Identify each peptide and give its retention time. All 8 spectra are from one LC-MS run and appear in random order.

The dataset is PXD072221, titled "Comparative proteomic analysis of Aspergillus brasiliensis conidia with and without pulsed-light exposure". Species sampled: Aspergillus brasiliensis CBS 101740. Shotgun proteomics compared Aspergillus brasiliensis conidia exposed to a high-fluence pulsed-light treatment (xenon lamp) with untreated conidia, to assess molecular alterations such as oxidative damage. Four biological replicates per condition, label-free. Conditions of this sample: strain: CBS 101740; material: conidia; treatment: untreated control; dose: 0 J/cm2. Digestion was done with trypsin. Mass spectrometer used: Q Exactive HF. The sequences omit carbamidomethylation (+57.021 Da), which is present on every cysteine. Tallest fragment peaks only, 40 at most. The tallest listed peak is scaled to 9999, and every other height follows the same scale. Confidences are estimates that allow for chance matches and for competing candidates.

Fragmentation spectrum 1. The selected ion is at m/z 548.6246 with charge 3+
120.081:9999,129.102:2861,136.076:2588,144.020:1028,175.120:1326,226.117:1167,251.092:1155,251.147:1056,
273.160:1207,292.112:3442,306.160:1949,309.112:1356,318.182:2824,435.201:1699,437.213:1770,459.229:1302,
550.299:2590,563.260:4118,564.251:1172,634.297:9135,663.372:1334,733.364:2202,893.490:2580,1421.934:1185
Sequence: ADLHLLFTVAQEMR, 99%
Assignments:
120.081:9999 immonium F,129.102:2861 ?,136.076:2588 ?,144.020:1028 ?,175.120:1326 y1,226.117:1167 ?,251.092:1155 ?,251.147:1056 ?,
273.160:1207 ?,292.112:3442 ?,306.160:1949 y2,309.112:1356 ?,318.182:2824 ?,435.201:1699 y3,437.213:1770 b4,459.229:1302 ?,
550.299:2590 b5,563.260:4118 y4,564.251:1172 ?,634.297:9135 y5,663.372:1334 ?,733.364:2202 y6,893.490:2580 b8-H2O,1421.934:1185 ?
tR = 79.5 min

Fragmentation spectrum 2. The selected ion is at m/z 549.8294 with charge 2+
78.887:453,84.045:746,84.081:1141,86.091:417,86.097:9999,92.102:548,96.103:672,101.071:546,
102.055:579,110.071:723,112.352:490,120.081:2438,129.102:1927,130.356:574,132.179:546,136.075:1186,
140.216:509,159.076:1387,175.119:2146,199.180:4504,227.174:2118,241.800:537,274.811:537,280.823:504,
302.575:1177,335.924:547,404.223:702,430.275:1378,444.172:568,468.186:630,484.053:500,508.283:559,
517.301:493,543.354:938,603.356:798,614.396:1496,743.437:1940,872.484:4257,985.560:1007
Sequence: LLEEALGVVR, 99%
Assignments:
78.887:453 ?,84.045:746 immonium E-H2O,84.081:1141 ?,86.091:417 ?,86.097:9999 immonium L/I,92.102:548 ?,96.103:672 ?,101.071:546 ?,
102.055:579 immonium E,110.071:723 ?,112.352:490 ?,120.081:2438 ?,129.102:1927 ?,130.356:574 ?,132.179:546 ?,136.075:1186 ?,
140.216:509 ?,159.076:1387 ?,175.119:2146 y1,199.180:4504 a2,227.174:2118 b2,241.800:537 ?,274.811:537 ?,280.823:504 ?,
302.575:1177 ?,335.924:547 ?,404.223:702 ?,430.275:1378 y4,444.172:568 ?,468.186:630 ?,484.053:500 ?,508.283:559 ?,
517.301:493 ?,543.354:938 y5,603.356:798 ?,614.396:1496 y6,743.437:1940 y7,872.484:4257 y8,985.560:1007 y9
tR = 58.4 min

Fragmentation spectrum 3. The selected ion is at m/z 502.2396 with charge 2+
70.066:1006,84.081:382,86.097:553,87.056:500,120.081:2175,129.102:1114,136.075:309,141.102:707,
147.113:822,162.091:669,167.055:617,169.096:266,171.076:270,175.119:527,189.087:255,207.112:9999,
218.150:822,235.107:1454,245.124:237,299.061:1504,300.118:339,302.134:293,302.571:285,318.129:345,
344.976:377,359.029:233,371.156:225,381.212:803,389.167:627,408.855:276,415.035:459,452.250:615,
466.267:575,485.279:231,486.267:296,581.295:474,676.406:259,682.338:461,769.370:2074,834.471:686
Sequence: SFSTEAYAK, 99%
Assignments:
70.066:1006 ?,84.081:382 immonium K-NH3,86.097:553 ?,87.056:500 ?,120.081:2175 immonium F,129.102:1114 y1-H2O,136.075:309 immonium Y,141.102:707 ?,
147.113:822 y1,162.091:669 ?,167.055:617 ?,169.096:266 ?,171.076:270 int ST-H2O,175.119:527 ?,189.087:255 int ST,207.112:9999 a2,
218.150:822 y2,235.107:1454 b2,245.124:237 ?,299.061:1504 ?,300.118:339 int STE-H2O,302.134:293 int TEA,302.571:285 ?,318.129:345 int STE,
344.976:377 ?,359.029:233 ?,371.156:225 ?,381.212:803 y3,389.167:627 int STEA,408.855:276 ?,415.035:459 ?,452.250:615 y4,
466.267:575 ?,485.279:231 ?,486.267:296 ?,581.295:474 y5,676.406:259 ?,682.338:461 y6,769.370:2074 y7,834.471:686 ?
tR = 21.5 min

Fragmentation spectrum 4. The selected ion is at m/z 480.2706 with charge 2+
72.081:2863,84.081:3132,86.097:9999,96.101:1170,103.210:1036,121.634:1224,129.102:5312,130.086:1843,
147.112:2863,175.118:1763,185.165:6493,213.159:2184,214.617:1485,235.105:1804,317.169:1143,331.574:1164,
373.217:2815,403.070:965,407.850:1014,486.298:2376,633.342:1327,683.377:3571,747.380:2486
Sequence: LVNM(+15.99)LPTR, 99%
Assignments:
72.081:2863 immonium V,84.081:3132 ?,86.097:9999 immonium L/I,96.101:1170 ?,103.210:1036 ?,121.634:1224 ?,129.102:5312 ?,130.086:1843 ?,
147.112:2863 ?,175.118:1763 y1,185.165:6493 a2,213.159:2184 b2,214.617:1485 ?,235.105:1804 ?,317.169:1143 y5++,331.574:1164 ?,
373.217:2815 y3,403.070:965 ?,407.850:1014 ?,486.298:2376 y4,633.342:1327 y5,683.377:3571 y6-CH4SO,747.380:2486 y6
tR = 24.8 min

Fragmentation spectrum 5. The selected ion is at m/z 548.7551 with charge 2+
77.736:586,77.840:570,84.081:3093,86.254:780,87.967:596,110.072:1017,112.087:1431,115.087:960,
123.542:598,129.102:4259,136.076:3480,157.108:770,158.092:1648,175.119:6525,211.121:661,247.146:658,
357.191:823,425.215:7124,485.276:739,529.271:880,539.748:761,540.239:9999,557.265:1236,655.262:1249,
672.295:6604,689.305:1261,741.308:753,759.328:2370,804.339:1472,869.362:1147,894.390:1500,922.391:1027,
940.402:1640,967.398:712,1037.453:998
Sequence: RAEAEDSYR, 99%
Assignments:
77.736:586 ?,77.840:570 ?,84.081:3093 ?,86.254:780 ?,87.967:596 ?,110.072:1017 ?,112.087:1431 immonium R-NH3,115.087:960 ?,
123.542:598 ?,129.102:4259 ?,136.076:3480 immonium Y,157.108:770 y1-H2O,158.092:1648 y1-NH3,175.119:6525 y1,211.121:661 b2-NH3,247.146:658 ?,
357.191:823 b3,425.215:7124 y3,485.276:739 ?,529.271:880 a5,539.748:761 prec-H2O++,540.239:9999 y4,557.265:1236 b5,655.262:1249 b6-NH3,
672.295:6604 b6,689.305:1261 ?,741.308:753 ?,759.328:2370 b7,804.339:1472 ?,869.362:1147 y7,894.390:1500 a8,922.391:1027 b8,
940.402:1640 y8,967.398:712 ?,1037.453:998 ?
tR = 3.6 min

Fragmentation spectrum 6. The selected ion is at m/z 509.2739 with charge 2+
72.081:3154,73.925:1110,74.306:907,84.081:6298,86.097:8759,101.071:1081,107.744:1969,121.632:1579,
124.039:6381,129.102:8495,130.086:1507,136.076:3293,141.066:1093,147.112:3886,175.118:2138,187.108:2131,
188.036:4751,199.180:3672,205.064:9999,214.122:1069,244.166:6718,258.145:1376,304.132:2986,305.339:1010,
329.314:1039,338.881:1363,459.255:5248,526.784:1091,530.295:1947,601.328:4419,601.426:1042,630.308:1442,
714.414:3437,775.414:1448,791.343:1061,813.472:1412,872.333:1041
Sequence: GM(+15.99)VIAAPGSAK, 99%
Assignments:
72.081:3154 immonium V,73.925:1110 ?,74.306:907 ?,84.081:6298 immonium K-NH3,86.097:8759 immonium L/I,101.071:1081 ?,107.744:1969 ?,121.632:1579 ?,
124.039:6381 ?,129.102:8495 y1-H2O,130.086:1507 y1-NH3,136.076:3293 ?,141.066:1093 b2-CH4SO,147.112:3886 y1,175.118:2138 ?,187.108:2131 ?,
188.036:4751 ?,199.180:3672 ?,205.064:9999 b2,214.122:1069 ?,244.166:6718 ?,258.145:1376 ?,304.132:2986 b3,305.339:1010 ?,
329.314:1039 ?,338.881:1363 ?,459.255:5248 y5,526.784:1091 ?,530.295:1947 y6,601.328:4419 y7,601.426:1042 ?,630.308:1442 ?,
714.414:3437 y8,775.414:1448 ?,791.343:1061 ?,813.472:1412 y9,872.333:1041 ?
tR = 17.2 min

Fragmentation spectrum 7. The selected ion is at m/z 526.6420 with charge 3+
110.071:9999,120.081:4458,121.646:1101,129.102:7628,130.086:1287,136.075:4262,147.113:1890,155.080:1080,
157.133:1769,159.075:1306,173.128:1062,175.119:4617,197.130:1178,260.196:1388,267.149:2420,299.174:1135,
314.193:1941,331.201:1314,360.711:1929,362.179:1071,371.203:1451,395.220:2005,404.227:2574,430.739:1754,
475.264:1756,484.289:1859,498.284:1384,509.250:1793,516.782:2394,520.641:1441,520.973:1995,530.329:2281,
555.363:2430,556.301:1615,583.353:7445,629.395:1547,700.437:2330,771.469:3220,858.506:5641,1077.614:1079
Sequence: RVDLVHSAAVILER, 99%
Assignments:
110.071:9999 immonium H,120.081:4458 b2-NH3++,121.646:1101 ?,129.102:7628 ?,130.086:1287 ?,136.075:4262 ?,147.113:1890 ?,155.080:1080 ?,
157.133:1769 ?,159.075:1306 int SA,173.128:1062 ?,175.119:4617 y1,197.130:1178 ?,260.196:1388 ?,267.149:2420 ?,299.174:1135 ?,
314.193:1941 ?,331.201:1314 ?,360.711:1929 b6++,362.179:1071 ?,371.203:1451 b3,395.220:2005 b7-H2O++,404.227:2574 b7++,430.739:1754 b8-H2O++,
475.264:1756 b9++,484.289:1859 b4,498.284:1384 y9++,509.250:1793 ?,516.782:2394 ?,520.641:1441 prec-H2O+++,520.973:1995 prec-H2O+++ M+1,530.329:2281 y4,
555.363:2430 a5,556.301:1615 ?,583.353:7445 b5,629.395:1547 y5,700.437:2330 y6,771.469:3220 y7,858.506:5641 y8,1077.614:1079 y10-NH3
tR = 51.8 min

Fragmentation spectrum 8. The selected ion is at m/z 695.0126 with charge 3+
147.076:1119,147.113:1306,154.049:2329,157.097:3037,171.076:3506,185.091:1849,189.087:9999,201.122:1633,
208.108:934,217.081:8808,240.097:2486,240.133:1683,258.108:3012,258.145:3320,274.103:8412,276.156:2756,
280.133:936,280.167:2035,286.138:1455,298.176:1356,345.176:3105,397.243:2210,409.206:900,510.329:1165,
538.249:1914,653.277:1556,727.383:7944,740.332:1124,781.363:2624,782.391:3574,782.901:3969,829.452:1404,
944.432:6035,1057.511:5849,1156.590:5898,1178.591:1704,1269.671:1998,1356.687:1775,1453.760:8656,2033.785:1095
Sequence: SEGVEQPSIVLYKDFDEK, 99%
Assignments:
147.076:1119 ?,147.113:1306 y1,154.049:2329 ?,157.097:3037 int GV,171.076:3506 ?,185.091:1849 int PS,189.087:9999 a2,201.122:1633 int SI,
208.108:934 ?,217.081:8808 b2,240.097:2486 int EQ-H2O,240.133:1683 ?,258.108:3012 int EQ,258.145:3320 y2-H2O,274.103:8412 b3,276.156:2756 y2,
280.133:936 ?,280.167:2035 int PSI-H2O,286.138:1455 int EGV,298.176:1356 int PSI,345.176:3105 ?,397.243:2210 int PSIV,409.206:900 ?,510.329:1165 int PSIVL,
538.249:1914 y4,653.277:1556 y5,727.383:7944 y12++,740.332:1124 ?,781.363:2624 y6,782.391:3574 y13-H2O++,782.901:3969 y13-NH3++,829.452:1404 ?,
944.432:6035 y7,1057.511:5849 y8,1156.590:5898 y9,1178.591:1704 ?,1269.671:1998 y10,1356.687:1775 y11,1453.760:8656 y12,2033.785:1095 ?
tR = 56.0 min